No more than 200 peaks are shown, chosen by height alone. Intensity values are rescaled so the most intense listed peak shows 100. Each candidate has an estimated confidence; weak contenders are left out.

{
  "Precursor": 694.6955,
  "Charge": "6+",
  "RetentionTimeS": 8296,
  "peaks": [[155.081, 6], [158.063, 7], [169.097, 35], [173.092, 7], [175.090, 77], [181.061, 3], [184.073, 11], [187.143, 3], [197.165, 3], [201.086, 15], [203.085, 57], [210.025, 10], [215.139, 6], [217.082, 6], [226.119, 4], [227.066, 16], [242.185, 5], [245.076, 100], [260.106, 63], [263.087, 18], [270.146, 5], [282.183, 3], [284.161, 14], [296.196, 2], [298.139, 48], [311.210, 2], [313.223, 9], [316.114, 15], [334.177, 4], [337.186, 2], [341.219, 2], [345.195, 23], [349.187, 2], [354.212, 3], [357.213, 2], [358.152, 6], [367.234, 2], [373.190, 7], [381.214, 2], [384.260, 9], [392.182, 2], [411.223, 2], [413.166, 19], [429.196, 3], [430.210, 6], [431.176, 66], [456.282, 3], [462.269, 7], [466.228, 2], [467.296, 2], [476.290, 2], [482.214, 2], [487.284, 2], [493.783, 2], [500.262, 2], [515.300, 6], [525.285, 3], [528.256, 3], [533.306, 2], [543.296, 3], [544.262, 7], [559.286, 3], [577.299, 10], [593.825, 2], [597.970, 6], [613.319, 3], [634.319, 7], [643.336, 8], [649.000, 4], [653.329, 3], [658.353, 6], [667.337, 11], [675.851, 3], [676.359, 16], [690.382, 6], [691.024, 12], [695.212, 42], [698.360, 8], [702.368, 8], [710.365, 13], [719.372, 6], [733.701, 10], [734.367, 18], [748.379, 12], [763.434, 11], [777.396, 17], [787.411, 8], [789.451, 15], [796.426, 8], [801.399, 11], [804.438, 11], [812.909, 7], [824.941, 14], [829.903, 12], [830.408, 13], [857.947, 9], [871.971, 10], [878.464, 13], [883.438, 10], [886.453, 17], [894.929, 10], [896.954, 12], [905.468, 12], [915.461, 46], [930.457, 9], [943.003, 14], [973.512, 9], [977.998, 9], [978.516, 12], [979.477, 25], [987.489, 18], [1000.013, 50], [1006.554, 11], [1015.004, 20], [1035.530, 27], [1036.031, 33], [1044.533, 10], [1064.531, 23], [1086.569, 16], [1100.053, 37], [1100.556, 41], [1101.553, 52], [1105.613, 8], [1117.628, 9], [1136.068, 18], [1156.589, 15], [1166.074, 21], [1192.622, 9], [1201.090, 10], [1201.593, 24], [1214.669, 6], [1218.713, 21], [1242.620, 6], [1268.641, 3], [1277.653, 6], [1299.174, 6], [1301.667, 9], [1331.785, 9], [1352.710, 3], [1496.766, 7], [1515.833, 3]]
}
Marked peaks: none
Leading candidate: unidentified
Neutral mass: 4162.129 Da

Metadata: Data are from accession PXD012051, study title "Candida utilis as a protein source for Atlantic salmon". Sample: Salmo salar. Sample conditions: material: blood plasma. Digestion of the proteins employed trypsin. What were the spectra measured on? Q Exactive.